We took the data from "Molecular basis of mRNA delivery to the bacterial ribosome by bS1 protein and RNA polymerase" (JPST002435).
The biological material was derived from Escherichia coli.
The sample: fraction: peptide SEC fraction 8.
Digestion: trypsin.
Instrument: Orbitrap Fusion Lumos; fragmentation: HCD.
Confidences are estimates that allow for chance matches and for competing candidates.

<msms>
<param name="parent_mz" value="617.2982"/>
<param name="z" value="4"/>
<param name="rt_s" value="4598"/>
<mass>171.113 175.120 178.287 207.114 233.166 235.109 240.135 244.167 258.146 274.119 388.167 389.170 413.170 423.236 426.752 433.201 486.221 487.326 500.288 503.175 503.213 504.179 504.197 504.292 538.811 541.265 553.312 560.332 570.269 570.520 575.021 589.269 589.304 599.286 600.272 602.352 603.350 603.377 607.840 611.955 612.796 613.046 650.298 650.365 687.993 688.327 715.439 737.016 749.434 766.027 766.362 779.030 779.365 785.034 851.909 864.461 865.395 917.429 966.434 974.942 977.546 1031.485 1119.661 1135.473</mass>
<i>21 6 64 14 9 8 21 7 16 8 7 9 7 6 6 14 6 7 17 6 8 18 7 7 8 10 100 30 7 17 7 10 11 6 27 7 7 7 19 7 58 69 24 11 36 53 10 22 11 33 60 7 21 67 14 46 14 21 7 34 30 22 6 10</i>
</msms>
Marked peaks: [(487.326, "y4"), (244.167, "y4^2"), (602.352, "y5"), (715.439, "y6"), (426.752, "y7^2"), (500.288, "y8^2"), (851.909, "y14^2"), (917.429, "y15^2"), (611.955, "y15^3"), (974.942, "y16^2"), (650.298, "y16^3"), (1031.485, "y17^2"), (687.993, "y17^3"), (737.016, "y18^3"), (766.027, "y19^3"), (785.034, "y20^3"), (171.113, "b2"), (258.146, "b3"), (966.434, "b9"), (240.135, "b3-H2O"), (612.796, "precursor-H2O^4"), (613.046, "precursor-NH3^4"), (207.114, "int SF-CO"), (235.109, "int SF"), (688.327, "y17^3+i"), (766.362, "y19^3+i")]
Proposed peptides:
1) LGSFLDMSDDDRDFHIDINIK [99%]
Elemental formula: C107H164N28O37S
Share of listed intensity explained: 52%
Bond coverage: 13 of 20
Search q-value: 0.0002
Source protein: Oxidoreductase UcpA (ucpA, Q8XBJ4)
Residues: 95-115
Species: Escherichia coli
Observed mass: 2465.164 Da